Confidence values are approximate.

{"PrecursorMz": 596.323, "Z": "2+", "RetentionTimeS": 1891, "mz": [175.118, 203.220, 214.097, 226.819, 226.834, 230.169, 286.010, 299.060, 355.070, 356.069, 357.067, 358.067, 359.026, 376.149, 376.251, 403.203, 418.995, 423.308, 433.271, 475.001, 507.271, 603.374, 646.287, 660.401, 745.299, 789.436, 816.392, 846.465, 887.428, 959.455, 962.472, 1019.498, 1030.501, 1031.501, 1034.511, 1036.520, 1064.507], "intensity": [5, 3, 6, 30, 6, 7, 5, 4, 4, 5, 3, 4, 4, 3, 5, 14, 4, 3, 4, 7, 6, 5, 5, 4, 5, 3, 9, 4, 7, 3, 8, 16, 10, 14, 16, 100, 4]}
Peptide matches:
1. [+304.2071]-AGLGGEGNGR (confidence 99%)
Modified residues: a TMTpro tag on the N-terminus; Elemental formula: C42[13C]7H83N15[15N]2O17; Calculated mass: 1190.6328 Da; Intensity explained: 17%; Precursor neutral mass: 1190.631 Da
Ions assigned:
mz,ion
175.12,y1
376.25,b1
403.20,y4
433.27,b2
603.37,b4
646.29,y7
660.40,b5
789.44,b6
816.39,y9
846.47,b7

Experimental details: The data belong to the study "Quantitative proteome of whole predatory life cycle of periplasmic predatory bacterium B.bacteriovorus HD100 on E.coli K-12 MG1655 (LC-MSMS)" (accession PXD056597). The sample analysed here came from Bdellovibrio bacteriovorus HD100. Recorded for this sample: strain: HD100 and K-12 MG1655; material: cell pellet; genotype: wild type; medium: Ca/HEPES buffer. Digestion of the proteins employed trypsin. Measured on Orbitrap Fusion Lumos.